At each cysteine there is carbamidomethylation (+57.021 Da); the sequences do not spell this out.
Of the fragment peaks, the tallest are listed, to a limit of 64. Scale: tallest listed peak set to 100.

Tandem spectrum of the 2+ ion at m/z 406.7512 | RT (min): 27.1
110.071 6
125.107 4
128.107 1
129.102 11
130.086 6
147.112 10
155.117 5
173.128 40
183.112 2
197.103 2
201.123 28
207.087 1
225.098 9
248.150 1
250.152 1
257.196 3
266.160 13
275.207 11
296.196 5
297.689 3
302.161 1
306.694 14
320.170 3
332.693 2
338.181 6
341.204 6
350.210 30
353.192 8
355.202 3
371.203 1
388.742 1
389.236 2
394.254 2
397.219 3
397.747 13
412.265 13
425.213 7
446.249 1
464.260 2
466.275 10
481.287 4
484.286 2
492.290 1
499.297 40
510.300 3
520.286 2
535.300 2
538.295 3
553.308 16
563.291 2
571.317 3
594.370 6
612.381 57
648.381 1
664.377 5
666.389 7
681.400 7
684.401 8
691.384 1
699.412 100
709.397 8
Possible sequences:
#1 LSLSHKK	0.99
Elemental formula: C36H65N11O10; Backbone bonds with an ion: 6 of 6; Precursor neutral mass: 811.488 Da; Order not shown by the fragments: none
Peaks accounted for: imm H (110.07) | y1-H2O (129.10) | y1-NH3 (130.09) | y1 (147.11) | a2 (173.13) | b2-H2O (183.11) | internal SH-CO (197.10) | b2 (201.12) | internal SH-H2O (207.09) | internal SH (225.10) | y4(2+) (250.15) | y2-H2O (257.20) | internal HK (266.16) | y2 (275.21) | b3-H2O (296.20) | y5-H2O(2+) (297.69) | y5(2+) (306.69) | internal LSH-H2O (320.17) | internal LSH (338.18) | y6-H2O(2+) (341.20) | y6(2+) (350.21) | internal SHK (353.19) | y3-H2O (394.25) | prec-H2O(2+) (397.75) | y3 (412.27) | internal SLSH (425.21) | internal LSHK (466.28) | y4-H2O (481.29) | y4 (499.30) | a5 (510.30) | b5-H2O (520.29) | b5 (538.30) | y5-H2O (594.37) | y5 (612.38) | b6-H2O (648.38) | b6 (666.39) | y6-H2O (681.40) | y6 (699.41)

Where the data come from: The sample analysed here came from Homo sapiens. The method of fragmentation was HCD.